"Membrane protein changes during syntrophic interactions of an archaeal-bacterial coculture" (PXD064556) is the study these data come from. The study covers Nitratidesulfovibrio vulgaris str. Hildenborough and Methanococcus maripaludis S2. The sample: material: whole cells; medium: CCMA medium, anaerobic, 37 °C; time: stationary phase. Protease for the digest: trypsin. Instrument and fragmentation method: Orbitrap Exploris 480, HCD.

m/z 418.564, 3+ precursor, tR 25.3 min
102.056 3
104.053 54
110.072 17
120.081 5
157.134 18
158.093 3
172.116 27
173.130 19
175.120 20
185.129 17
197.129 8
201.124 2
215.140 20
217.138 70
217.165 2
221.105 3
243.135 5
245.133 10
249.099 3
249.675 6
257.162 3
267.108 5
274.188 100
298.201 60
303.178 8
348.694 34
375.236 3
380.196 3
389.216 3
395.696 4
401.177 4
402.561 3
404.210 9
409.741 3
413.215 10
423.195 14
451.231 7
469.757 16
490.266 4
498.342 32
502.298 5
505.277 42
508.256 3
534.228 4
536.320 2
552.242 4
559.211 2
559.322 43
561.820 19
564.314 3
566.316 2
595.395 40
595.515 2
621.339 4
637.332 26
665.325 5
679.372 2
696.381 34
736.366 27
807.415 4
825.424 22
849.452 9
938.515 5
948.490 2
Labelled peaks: 274.188 -> y_2; 217.138 -> a_2; 104.053 -> imm(M); 559.322 -> y_5; 505.277 -> y_9++; 696.381 -> y_6; 348.694 -> y_6++; 825.424 -> y_7; 175.120 -> y_1; 215.140 -> internal LE-CO; 561.820 -> y_10++; 157.134 -> internal LA-CO; 185.129 -> internal LA; 110.072 -> imm(H); 469.757 -> y_8++; 413.215 -> y_7++; 245.133 -> b_2; 404.210 -> y_7-H2O++; 451.231 -> internal ALEH; 243.135 -> internal LE; 502.298 -> y_4; 938.515 -> y_8; 267.108 -> internal EH; 807.415 -> y_7-H2O; 249.099 -> internal EH-H2O; 102.056 -> imm(E); 389.216 -> y_3; 158.093 -> y_1-NH3; 257.162 -> y_2-NH3; 380.196 -> internal LEH
Top candidate: MLALEHGLDVR 99%
Matched intensity: 64%
Species: Nitratidesulfovibrio vulgaris
Order not fixed by the main ion series: none